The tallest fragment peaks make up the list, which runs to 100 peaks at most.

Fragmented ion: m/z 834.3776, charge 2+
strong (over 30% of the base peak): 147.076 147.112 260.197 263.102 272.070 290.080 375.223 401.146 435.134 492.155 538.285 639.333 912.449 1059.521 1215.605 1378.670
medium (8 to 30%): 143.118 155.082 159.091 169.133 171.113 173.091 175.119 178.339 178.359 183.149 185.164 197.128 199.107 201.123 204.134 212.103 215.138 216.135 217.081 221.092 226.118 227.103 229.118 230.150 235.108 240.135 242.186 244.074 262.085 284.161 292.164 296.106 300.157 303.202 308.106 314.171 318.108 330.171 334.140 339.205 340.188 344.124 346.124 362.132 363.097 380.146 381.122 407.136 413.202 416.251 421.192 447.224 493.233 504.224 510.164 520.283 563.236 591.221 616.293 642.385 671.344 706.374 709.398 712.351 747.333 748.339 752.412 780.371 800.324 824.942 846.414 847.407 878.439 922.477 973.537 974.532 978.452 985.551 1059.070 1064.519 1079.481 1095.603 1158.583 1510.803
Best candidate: EC[Carbamidomethyl]YGVFC[Carbamidomethyl]LTYDLK [99%]
Explained intensity: 42%
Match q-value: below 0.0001
Protein match: Malate dehydrogenase [NADP], chloroplastic (At5g58330, Q8H1E2)
Position in protein: 76-88
Order not shown by the fragments: E1-C2
Ion assignments:
147.112 y1
242.186 y2-H2O
260.197 y2
262.085 a2
272.070 b2-H2O
290.080 b2
362.132 int. TYD-H2O
375.223 y3
380.146 int. TYD
381.122 int. C[Carbamidomethyl]YG
421.192 int. FC[Carbamidomethyl]L
435.134 b3-H2O
492.155 b4-H2O
510.164 b4
538.285 y4
591.221 b5-H2O
639.333 y5
752.412 y6
912.449 y7
1059.521 y8
1158.583 y9
1215.605 y10
1378.670 y11

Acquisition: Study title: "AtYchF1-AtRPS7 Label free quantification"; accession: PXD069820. Derived from Arabidopsis thaliana. Sample conditions: material: whole seedlings; time: 11 days old. enzyme=trypsin. The instrument in this experiment was Orbitrap Fusion Lumos; ions were fragmented by HCD.